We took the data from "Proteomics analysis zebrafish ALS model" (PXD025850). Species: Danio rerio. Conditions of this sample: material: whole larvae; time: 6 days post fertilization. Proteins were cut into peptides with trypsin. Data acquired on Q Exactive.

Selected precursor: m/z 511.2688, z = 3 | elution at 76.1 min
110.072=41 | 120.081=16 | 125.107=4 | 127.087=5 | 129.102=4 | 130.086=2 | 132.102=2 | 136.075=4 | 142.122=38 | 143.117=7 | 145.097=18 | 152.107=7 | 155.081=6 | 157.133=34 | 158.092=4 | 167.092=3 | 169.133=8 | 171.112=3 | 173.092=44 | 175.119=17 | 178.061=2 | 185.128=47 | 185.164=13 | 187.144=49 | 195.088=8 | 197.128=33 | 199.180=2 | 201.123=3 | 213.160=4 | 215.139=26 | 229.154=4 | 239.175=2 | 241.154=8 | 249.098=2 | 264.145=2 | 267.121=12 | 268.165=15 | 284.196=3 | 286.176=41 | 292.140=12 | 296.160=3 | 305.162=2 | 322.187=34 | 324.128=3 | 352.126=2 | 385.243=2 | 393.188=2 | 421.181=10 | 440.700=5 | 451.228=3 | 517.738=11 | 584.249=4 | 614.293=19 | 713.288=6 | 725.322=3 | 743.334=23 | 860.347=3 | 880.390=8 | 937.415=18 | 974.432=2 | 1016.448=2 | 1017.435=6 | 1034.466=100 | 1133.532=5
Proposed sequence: ITALVPGHEYEFR (confidence 0.99)
Modified residues: none | Molecular formula: C71H106N18O20 | Error: +1.0 ppm | Intensity explained: 85% | Bonds covered: 11 of 12 | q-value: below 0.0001 | Source protein: Titin isoform X1 (ttn.1, A0AC58GHJ4) | Taxon: Danio rerio | Precursor neutral mass: 1530.785 Da | Residues the ladder does not order: I1-T2
Peak labels: {"y1": 175.12, "y2": 322.19, "y3": 451.23, "y4": 614.29, "y5": 743.33, "y6": 880.39, "y6^2": 440.70, "y7": 937.42, "y8": 1034.47, "y8^2": 517.74, "y9": 1133.53, "b2": 215.14, "b3": 286.18, "y1-NH3": 158.09, "y2-NH3": 305.16, "y5-H2O": 725.32, "y8-H2O": 1016.45, "y8-NH3": 1017.44, "b2-H2O": 197.13, "b3-H2O": 268.17, "a2": 187.14, "int(PG-CO)": 127.09, "int(TA-CO)": 145.10, "int(PG)": 155.08, "int(AL-CO)": 157.13, "int(GH-CO)": 167.09, "int(TA)": 173.09, "int(AL)": 185.13, "int(LV-CO)": 185.16, "int(GH)": 195.09, "int(LV)": 213.16, "int(ALV)": 284.20, "int(PGH)": 292.14, "int(GHE)": 324.13, "int(TALV)": 385.24, "int(PGHE)": 421.18, "int(PGHEY)": 584.25, "int(PGHEYE)": 713.29, "imm. H": 110.07, "imm. F": 120.08, "imm. Y": 136.08}